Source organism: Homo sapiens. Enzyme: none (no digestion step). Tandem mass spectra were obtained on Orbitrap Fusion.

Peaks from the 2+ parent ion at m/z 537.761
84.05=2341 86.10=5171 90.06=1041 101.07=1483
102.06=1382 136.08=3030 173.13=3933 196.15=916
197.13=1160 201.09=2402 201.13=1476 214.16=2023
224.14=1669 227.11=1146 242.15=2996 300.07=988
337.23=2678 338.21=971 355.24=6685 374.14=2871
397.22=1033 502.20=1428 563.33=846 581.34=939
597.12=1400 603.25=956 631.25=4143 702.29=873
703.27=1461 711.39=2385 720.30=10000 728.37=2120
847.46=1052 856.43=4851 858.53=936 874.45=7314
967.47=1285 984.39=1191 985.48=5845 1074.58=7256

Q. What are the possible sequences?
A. QLIPEM(ox)QEA [99%]

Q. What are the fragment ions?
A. y6 720.30, b3 355.24, b8 985.48, imm L/I 86.10, b7 856.43, int PEM(ox)QE 631.25, b2 242.15, int PEM(ox) 374.14, b3-H2O 337.23, y2-H2O 201.09, imm E-H2O 84.05, b6 728.37, a2 214.16, b2-H2O 224.14, a1 101.07, y6-NH3 703.27, int PEM(ox)Q 502.20, imm E 102.06, b8-H2O 967.47, int PE 227.11, y1 90.06, b3-NH3 338.21, b5 581.34, y6-H2O 702.29, b5-H2O 563.33

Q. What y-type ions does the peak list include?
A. y1 and y6.

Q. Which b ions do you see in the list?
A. b2, b3, b5, b6, b7 and b8.

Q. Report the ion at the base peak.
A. The peak at m/z 720.30 is y6: the last 6 residues (PEMQEA), charge 1+.